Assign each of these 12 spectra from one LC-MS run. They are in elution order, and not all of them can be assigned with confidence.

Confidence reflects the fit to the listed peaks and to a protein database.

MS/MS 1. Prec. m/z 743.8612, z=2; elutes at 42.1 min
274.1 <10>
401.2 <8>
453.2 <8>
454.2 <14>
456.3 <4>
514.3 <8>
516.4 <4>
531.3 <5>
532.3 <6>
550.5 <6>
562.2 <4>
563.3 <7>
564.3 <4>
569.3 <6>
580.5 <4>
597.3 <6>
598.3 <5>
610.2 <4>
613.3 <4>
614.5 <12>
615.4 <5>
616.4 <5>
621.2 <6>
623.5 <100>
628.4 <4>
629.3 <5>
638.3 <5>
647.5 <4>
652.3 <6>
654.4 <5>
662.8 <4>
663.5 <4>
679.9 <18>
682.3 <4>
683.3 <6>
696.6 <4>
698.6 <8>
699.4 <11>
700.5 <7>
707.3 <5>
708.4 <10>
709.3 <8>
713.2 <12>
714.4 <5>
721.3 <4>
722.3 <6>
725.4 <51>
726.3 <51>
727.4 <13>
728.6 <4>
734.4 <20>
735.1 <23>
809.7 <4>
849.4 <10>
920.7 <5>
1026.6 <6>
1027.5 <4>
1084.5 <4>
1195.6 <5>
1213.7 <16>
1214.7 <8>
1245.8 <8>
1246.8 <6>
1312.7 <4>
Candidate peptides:
#1 ENLSPEREEEVR (probable)
Calculated mass: 1485.7059 Da
Explained intensity: 16%
Backbone bonds with an ion: 4 of 11
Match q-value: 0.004
Order not fixed by the main ion series: E1-E8
What each peak is: 735.1 prec-H2O++, 1213.7 b(10), 274.1 y(2), 1214.7 b(10) iso1, 514.3 y(4)-H2O, 1026.6 y(8)-NH3, 652.3 b(6)-H2O, 532.3 y(4), 1195.6 b(10)-H2O, 1084.5 b(9), 1027.5 y(8)-NH3 iso1, 1312.7 b(11)

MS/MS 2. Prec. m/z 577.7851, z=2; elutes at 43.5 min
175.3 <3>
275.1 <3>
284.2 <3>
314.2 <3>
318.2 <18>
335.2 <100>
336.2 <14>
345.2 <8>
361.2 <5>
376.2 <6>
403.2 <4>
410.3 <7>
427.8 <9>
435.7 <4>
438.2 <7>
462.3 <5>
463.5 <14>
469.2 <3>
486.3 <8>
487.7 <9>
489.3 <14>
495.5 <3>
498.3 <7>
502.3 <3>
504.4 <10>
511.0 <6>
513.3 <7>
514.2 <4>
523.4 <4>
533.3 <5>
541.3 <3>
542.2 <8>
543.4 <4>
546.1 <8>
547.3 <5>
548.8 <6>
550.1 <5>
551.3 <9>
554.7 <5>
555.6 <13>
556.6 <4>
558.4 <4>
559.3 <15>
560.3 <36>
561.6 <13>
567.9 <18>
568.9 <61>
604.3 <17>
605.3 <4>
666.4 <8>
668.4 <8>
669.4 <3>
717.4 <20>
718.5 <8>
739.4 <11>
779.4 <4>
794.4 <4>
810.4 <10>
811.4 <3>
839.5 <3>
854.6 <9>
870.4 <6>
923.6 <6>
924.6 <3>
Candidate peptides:
#1 GGDAHLDLGGSR (confident)
Calculated mass: 1153.5476 Da
Explained intensity: 32%
Backbone bonds with an ion: 7 of 11
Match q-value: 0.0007
Order not fixed by the main ion series: G1-D3, G9-S11
What each peak is: 568.9 prec-H2O++, 717.4 y(7), 604.3 y(6), 463.5 y(9)++, 489.3 y(5), 427.8 y(8)++, 551.3 b(6), 854.6 y(8), 718.5 y(7) iso1, 666.4 b(7), 438.2 b(5), 410.3 a(5), 376.2 y(4), 533.3 b(6)-H2O, 605.3 y(6) iso1, 779.4 b(8), 175.3 y(1)

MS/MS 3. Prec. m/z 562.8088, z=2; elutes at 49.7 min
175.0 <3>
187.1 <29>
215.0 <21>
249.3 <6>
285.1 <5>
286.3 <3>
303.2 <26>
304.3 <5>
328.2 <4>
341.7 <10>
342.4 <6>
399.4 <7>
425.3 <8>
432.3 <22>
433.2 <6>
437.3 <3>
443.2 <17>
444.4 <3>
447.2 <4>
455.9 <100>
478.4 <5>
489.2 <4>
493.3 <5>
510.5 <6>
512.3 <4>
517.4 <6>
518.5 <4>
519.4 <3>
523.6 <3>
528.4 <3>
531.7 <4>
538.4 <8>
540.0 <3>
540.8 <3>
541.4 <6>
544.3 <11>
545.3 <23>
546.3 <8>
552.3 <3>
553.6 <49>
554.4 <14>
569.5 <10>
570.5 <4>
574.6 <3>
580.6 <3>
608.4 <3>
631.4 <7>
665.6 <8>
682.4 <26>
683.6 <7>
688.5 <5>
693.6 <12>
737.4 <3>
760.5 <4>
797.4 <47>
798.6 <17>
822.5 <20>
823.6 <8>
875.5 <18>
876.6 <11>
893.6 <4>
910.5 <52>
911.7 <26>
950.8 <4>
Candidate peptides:
#1 TIIDLHEQR (confident)
Calculated mass: 1123.5986 Da
Explained intensity: 68%
Backbone bonds with an ion: 7 of 8
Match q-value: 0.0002
Order not fixed by the main ion series: Q8-R9
What each peak is: 455.9 y(7)++, 910.5 y(7), 553.6 prec-H2O++, 797.4 y(6), 187.1 a(2), 303.2 y(2), 682.4 y(5), 911.7 y(7) iso1, 432.3 y(3), 215.0 b(2), 822.5 b(7), 798.6 y(6) iso1, 443.2 b(4), 569.5 y(4), 341.7 y(5)++, 823.6 b(7) iso1, 538.4 b(5)-H2O, 425.3 b(4)-H2O, 433.2 y(3) iso1, 512.3 y(8)++, 570.5 y(4) iso1, 328.2 b(3), 444.4 b(4) iso1, 552.3 y(4)-NH3, 528.4 a(5)

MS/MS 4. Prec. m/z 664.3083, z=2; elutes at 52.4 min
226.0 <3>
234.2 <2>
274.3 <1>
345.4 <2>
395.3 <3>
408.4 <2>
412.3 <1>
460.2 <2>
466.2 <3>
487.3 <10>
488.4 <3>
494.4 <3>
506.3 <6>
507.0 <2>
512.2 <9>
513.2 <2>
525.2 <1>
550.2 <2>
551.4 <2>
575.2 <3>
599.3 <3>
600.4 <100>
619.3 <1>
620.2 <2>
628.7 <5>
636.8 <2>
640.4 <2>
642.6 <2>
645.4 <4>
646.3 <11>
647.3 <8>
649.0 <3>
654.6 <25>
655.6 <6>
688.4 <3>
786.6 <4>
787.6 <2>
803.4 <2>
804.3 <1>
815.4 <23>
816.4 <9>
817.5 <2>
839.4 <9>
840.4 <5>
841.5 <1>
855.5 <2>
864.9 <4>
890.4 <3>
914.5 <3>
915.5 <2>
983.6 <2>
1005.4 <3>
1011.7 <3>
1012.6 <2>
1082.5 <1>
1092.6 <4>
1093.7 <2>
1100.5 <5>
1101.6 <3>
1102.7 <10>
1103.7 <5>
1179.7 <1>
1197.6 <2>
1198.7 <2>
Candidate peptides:
#1 AGPPDSDLDDVAR (confident)
Calculated mass: 1326.6052 Da
Explained intensity: 36%
Backbone bonds with an ion: 6 of 12
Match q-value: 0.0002
Order not fixed by the main ion series: A1-G2, S6-D7, D9-R13
What each peak is: 600.4 y(11)++, 1102.7 y(10), 1103.7 y(10) iso1, 890.4 y(8), 575.2 y(5), 226.0 b(3), 1005.4 y(9), 688.4 y(6)

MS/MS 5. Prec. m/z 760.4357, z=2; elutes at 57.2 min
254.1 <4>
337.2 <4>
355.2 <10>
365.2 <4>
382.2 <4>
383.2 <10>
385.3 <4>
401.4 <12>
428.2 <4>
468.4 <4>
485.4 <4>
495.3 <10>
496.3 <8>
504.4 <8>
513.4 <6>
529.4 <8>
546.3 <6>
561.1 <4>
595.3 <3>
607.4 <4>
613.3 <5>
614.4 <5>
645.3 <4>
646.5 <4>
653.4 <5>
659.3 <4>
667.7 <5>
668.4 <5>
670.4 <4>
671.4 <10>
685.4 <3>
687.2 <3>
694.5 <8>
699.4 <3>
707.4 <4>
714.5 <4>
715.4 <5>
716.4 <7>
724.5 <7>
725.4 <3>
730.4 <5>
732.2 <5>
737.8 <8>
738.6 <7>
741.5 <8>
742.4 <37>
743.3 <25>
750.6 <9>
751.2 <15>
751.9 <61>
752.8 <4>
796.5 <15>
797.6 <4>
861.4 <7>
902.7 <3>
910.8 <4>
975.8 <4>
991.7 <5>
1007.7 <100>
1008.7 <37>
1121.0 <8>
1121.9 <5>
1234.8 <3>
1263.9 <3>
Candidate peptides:
#1 QGTLLPNPGLKPER (confident)
Calculated mass: 1518.8518 Da
Explained intensity: 49%
Backbone bonds with an ion: 5 of 13
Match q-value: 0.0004
Order not fixed by the main ion series: Q1-L5, P6-N7, G9-L10, P12-R14
What each peak is: 1007.7 y(9), 751.9 prec-H2O++, 1008.7 y(9) iso1, 796.5 y(7), 401.4 y(3), 495.3 b(5)-H2O, 383.2 b(4)-NH3, 529.4 y(4), 504.4 y(9)++, 724.5 b(7), 513.4 b(5), 991.7 b(10), 485.4 a(5), 707.4 b(7)-NH3, 797.6 y(7) iso1, 699.4 y(6), 725.4 b(7) iso1

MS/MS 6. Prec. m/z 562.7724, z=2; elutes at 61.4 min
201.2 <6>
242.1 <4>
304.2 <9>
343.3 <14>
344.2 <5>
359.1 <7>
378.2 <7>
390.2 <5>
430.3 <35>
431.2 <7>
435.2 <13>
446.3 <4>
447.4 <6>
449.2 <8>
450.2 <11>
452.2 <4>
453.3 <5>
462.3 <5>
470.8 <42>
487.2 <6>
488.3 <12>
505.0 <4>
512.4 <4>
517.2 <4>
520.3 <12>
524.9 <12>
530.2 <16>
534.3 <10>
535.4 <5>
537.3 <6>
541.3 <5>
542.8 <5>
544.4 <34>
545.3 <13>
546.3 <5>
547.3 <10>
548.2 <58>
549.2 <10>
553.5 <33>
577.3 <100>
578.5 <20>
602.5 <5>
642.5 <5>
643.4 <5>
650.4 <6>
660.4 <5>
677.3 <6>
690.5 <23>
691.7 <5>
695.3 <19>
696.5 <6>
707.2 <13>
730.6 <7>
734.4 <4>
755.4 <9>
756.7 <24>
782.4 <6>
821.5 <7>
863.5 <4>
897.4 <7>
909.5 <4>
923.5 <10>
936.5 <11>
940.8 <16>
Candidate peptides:
#1 TSDMIFSPAR (confident)
Calculated mass: 1123.5332 Da
Explained intensity: 52%
Backbone bonds with an ion: 7 of 9
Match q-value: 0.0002
Order not fixed by the main ion series: P8-R10
What each peak is: 577.3 y(5), 548.2 b(5), 430.3 y(4), 553.5 prec-H2O++, 690.5 y(6), 578.5 y(5) iso1, 695.3 b(6), 530.2 b(5)-H2O, 343.3 y(3), 435.2 b(4), 520.3 a(5), 936.5 y(8), 549.2 b(5) iso1, 304.2 b(3), 431.2 y(4) iso1, 821.5 y(7), 696.5 b(6) iso1, 782.4 b(7), 677.3 b(6)-H2O, 512.4 y(9)++

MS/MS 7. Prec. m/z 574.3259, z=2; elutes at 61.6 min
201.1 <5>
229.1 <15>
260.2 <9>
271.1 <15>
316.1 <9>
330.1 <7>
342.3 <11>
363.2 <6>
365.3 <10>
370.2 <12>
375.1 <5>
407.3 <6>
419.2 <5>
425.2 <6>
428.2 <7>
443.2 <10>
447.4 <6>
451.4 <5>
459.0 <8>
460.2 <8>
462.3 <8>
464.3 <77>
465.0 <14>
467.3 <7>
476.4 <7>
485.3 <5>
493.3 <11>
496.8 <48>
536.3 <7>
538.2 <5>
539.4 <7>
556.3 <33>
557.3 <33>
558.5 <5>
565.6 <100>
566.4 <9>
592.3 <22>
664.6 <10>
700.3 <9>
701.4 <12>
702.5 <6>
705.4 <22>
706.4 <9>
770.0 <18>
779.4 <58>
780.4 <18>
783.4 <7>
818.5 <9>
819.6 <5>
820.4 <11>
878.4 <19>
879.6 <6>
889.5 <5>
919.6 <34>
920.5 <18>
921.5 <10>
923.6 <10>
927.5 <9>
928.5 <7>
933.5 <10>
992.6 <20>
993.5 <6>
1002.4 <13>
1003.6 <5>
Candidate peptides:
#1 VETLIVQSMK (confident)
Calculated mass: 1146.6318 Da
Explained intensity: 36%
Backbone bonds with an ion: 6 of 9
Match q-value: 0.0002
Order not fixed by the main ion series: V1-E2, S8-K10
What each peak is: 565.6 prec-H2O++, 919.6 y(8), 556.3 b(5), 592.3 y(5), 705.4 y(6), 920.5 y(8) iso1, 229.1 b(2), 493.3 y(4), 365.3 y(3), 443.2 b(4), 260.2 y(2)-H2O, 706.4 y(6) iso1, 818.5 y(7), 330.1 b(3), 783.4 b(7), 425.2 b(4)-H2O, 538.2 b(5)-H2O, 201.1 a(2), 819.6 y(7) iso1

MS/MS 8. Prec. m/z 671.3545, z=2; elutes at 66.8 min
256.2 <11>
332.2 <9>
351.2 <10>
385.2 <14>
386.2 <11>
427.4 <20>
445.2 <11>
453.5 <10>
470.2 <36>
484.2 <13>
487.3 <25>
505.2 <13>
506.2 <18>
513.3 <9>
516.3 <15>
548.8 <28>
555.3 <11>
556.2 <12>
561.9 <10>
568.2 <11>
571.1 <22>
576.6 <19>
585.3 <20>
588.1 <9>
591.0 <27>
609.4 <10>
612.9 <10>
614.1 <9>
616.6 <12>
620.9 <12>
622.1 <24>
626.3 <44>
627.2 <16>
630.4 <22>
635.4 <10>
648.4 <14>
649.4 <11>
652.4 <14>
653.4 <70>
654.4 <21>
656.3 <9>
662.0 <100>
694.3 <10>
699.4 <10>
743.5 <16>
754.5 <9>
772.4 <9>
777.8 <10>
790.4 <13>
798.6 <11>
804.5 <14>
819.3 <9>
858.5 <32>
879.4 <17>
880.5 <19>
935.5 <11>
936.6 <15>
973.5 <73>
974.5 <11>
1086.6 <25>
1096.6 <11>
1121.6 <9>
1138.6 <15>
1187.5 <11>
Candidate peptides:
#1 GPTIDDLNALQGK (confident)
Calculated mass: 1340.6936 Da
Explained intensity: 37%
Backbone bonds with an ion: 10 of 12
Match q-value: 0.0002
Order not fixed by the main ion series: G1-P2, G12-K13
What each peak is: 662.0 prec-H2O++, 973.5 y(9), 858.5 y(8), 487.3 y(9)++, 1086.6 y(10), 630.4 y(6), 879.4 b(9)-H2O, 743.5 y(7), 516.3 y(5), 1138.6 b(11), 484.2 b(5), 445.2 y(4), 1187.5 y(11), 256.2 b(3), 974.5 y(9) iso1, 694.3 b(7)-H2O, 351.2 b(4)-H2O, 1121.6 b(11)-NH3, 332.2 y(3)

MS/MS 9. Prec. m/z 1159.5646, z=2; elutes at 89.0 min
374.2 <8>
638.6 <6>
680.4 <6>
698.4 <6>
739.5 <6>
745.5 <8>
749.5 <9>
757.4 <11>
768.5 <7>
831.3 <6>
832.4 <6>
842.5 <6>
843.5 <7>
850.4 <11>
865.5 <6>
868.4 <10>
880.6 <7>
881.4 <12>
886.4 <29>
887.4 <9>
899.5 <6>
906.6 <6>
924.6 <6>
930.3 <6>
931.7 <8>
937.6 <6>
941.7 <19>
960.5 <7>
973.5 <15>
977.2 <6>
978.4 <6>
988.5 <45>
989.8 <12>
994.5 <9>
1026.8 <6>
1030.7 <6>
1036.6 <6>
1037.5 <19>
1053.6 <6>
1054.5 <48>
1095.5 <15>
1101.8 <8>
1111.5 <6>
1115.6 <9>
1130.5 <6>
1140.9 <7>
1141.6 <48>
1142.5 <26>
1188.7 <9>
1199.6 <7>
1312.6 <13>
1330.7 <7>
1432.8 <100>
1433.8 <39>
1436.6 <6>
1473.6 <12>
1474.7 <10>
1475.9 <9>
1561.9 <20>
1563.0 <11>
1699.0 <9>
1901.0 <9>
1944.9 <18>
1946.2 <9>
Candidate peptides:
#1 AASTTTSHEPFSLPAAFIDAGAR (probable)
Calculated mass: 2317.1339 Da
Explained intensity: 48%
Backbone bonds with an ion: 9 of 22
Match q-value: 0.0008
Order not fixed by the main ion series: A1-T4, T5-S7, P10-F11, S12-L13, P14-A16, F17-D19, A20-G21, A22-R23
What each peak is: 1432.8 y(14), 988.5 y(10), 1433.8 y(14) iso1, 886.4 b(9), 1561.9 y(15), 1037.5 b(21)++, 1944.9 b(19), 1312.6 b(13)-H2O, 1563.0 y(15) iso1, 757.4 b(8), 850.4 y(16)++ or b(17)-H2O++, 868.4 b(9)-H2O, 887.4 b(9) iso1, 1188.7 y(12), 994.5 y(19)++, 1699.0 y(16), 749.5 y(7), 374.2 y(4), 1199.6 b(12)-H2O, 1330.7 b(13), 739.5 b(8)-H2O, 1130.5 b(11)

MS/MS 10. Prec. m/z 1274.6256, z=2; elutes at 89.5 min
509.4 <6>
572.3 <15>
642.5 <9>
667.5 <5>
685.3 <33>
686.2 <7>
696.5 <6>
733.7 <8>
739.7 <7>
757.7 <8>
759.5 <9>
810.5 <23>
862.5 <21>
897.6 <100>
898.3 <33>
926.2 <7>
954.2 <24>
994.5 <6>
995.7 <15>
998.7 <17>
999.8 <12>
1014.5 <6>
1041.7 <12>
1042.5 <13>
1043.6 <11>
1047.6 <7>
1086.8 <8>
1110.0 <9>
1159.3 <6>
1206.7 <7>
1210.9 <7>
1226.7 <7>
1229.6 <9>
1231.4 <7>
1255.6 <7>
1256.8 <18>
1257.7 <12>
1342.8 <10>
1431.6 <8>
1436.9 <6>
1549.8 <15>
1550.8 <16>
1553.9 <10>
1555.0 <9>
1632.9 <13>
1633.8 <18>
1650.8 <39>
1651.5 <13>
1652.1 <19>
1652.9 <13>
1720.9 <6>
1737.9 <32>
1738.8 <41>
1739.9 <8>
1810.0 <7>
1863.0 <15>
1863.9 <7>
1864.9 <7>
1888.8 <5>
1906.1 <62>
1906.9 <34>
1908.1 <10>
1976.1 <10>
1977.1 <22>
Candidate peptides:
#1 AGVLWDPAPSPDETLTPDLPDANR via the M+1 peak (possible)
#2 AGVLWDPAPSPDETLTPDLPDADR (unlikely)
More than one sequence is compatible with the scan.
What each peak is under the best match: 897.6 y(8), 1906.1 y(18), 1738.8 y(16) iso1, 1650.8 b(16), 1906.9 y(18) iso1, 685.3 y(6), 1737.9 y(16), 810.5 b(8), 998.7 y(9), 1550.8 b(15) iso1, 1863.0 b(18), 572.3 y(5), 1549.8 b(15), 1632.9 b(16)-H2O, 999.8 y(9) iso1, 1553.9 y(14), 1976.1 b(19), 1229.6 y(23)-H2O++, 1555.0 y(14) iso1, 642.5 b(6), 686.2 y(6) iso1, 1206.7 b(12), 1863.9 b(18) iso1, 509.4 b(5)-H2O, 1436.9 b(14), 994.5 b(10), 1720.9 y(16)-NH3, 667.5 y(6)-H2O, 1888.8 y(18)-NH3

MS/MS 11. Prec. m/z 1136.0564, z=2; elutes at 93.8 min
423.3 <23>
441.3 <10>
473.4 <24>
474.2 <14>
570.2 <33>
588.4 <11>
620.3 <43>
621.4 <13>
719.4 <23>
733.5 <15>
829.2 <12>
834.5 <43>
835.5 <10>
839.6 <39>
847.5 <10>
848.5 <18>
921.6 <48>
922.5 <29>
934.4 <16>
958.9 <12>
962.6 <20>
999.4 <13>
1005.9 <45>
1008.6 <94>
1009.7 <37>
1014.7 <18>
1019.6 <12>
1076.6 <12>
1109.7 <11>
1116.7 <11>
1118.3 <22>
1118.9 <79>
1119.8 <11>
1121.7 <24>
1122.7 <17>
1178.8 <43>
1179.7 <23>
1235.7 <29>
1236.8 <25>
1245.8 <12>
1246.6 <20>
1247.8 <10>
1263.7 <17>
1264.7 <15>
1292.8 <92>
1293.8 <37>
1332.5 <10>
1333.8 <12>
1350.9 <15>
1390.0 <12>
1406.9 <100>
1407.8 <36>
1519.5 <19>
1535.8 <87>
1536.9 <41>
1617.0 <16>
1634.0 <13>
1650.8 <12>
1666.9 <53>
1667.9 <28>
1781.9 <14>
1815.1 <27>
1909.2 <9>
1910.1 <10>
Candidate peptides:
#1 QDLTFMENGGGLSSTLFQVAR (confident)
Calculated mass: 2270.1001 Da
Explained intensity: 69%
Backbone bonds with an ion: 14 of 20
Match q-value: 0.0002
Order not fixed by the main ion series: Q1-D2, L3-F5, Q18-R21
What each peak is: 1406.9 y(14), 1008.6 y(9), 1292.8 y(13), 1535.8 y(15), 1666.9 y(16), 921.6 y(8), 834.5 y(7), 1178.8 y(11), 620.3 y(5), 1536.9 y(15) iso1, 1009.7 y(9) iso1, 1293.8 y(13) iso1, 1407.8 y(14) iso1, 922.5 y(8) iso1, 1235.7 y(12), 1667.9 y(16) iso1, 1236.8 y(12) iso1, 473.4 y(4), 1121.7 y(10), 1179.7 y(11) iso1, 719.4 b(6)-NH3, 962.6 b(8)-NH3, 1246.6 b(12)-NH3, 1014.7 y(19)++, 848.5 b(7)-NH3, 1122.7 y(10) iso1, 1263.7 b(12), 1264.7 b(12) iso1, 733.5 y(6), 1781.9 b(17)-NH3, 621.4 y(5) iso1, 1019.6 b(9)-NH3, 588.4 b(5)-NH3, 441.3 b(4)-NH3, 835.5 y(7) iso1, 847.5 b(7)-H2O

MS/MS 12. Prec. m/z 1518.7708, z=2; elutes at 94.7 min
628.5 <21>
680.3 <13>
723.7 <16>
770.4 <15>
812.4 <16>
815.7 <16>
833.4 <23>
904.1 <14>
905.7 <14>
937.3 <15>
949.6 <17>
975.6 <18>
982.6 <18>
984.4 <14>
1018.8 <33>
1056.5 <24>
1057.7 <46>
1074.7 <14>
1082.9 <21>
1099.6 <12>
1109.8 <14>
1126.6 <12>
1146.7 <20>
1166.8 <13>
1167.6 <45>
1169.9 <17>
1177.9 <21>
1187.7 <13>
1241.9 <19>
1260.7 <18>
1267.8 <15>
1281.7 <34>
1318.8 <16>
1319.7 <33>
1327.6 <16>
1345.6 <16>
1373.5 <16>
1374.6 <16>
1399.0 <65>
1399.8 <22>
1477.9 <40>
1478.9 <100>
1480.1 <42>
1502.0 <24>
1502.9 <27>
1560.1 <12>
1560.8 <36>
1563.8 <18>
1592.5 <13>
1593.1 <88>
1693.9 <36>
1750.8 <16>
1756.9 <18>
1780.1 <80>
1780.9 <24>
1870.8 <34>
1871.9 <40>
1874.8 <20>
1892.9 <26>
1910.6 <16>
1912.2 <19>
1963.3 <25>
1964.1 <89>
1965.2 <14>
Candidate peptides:
#1 LQPGMDADFVALSVDPVDGPVTALPGAEVR (probable)
Calculated mass: 3035.5274 Da
Explained intensity: 29%
Backbone bonds with an ion: 10 of 29
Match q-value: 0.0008
Order not fixed by the main ion series: L1-F9, A11-S13, P16-V17, P20-T22, A23-L24, P25-R30
What each peak is: 1593.1 y(16), 1057.7 b(10)-NH3, 1477.9 y(15), 1871.9 b(18) iso1, 1281.7 y(13), 1870.8 b(18), 1963.3 y(20), 1056.5 b(10)-H2O, 628.5 y(6), 1241.9 b(12)-NH3, 975.6 b(9), 1327.6 b(13)-H2O, 812.4 y(8), 1345.6 b(13), 1109.8 y(11), 1074.7 b(10), 1166.8 y(12)

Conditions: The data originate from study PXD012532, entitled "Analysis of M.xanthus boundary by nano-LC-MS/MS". Organism(s): Myxococcus xanthus DK 1622. Proteomics of Myxococcus xanthus colony boundaries formed between wild-type DK1622 and the incompatible immunity mutant ΔMXAN_0049 on agar plates. Cells from the boundary zone are compared with cells from non-boundary interaction zones (DK1622 against DK1622 and ΔMXAN_0049 against ΔMXAN_0049), with three biological replicates each. Digestion: trypsin. Tandem mass spectra were obtained on LTQ Orbitrap Velos by means of CID fragmentation. Fragment masses are of low resolution, good to about 0.5 m/z.